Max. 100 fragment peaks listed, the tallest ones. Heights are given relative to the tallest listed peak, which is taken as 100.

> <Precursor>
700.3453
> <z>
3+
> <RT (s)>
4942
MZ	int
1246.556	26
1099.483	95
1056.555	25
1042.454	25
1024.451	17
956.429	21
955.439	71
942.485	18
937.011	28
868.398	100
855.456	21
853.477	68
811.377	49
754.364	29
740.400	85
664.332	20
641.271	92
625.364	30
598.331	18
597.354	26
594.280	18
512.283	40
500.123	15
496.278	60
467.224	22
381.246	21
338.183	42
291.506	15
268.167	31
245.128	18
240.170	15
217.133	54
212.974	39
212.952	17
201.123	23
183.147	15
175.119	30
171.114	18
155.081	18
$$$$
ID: PFPGILDLFGSSGGLC[+71.0371]EYR
P(correct): 99%
PTMs: propionamide on C16; Mass error: -2.5 ppm; Explained intensity: 74%; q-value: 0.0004; From protein: Acyl-CoA thioesterase 4 (DNAL1, F1MS49); Position in protein: 156-174; Species: Bos taurus; Order not shown by the fragments: P1-F2, P3-I5
Fragment matches: 868.398 y7+, 1099.483 y10+, 641.271 y4+, 740.400 b7+, 955.439 y8+, 853.477 b8+, 496.278 internal PGILD, 217.133 a2+, 811.377 y6+, 338.183 y2+, 512.283 b5+, 268.167 internal PGI, 175.119 y1+, 625.364 b6+, 754.364 y5+, 1246.556 y11+, 1042.454 y9+, 467.224 y3+, 245.128 b2+, 155.081 internal PG, 171.114 internal GI, 1024.451 y9-H2O+

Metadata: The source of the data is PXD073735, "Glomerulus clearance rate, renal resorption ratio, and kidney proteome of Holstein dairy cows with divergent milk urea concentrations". Sample source (organism): Bos taurus. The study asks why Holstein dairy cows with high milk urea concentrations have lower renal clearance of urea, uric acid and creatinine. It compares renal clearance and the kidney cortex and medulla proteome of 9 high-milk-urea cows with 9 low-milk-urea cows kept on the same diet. Experimental condition: strain: German Holstein; material: kidney cortex and medulla; medium: total mixed ration, 15% crude protein. Protease used: trypsin. Analysis was carried out on Q Exactive HF.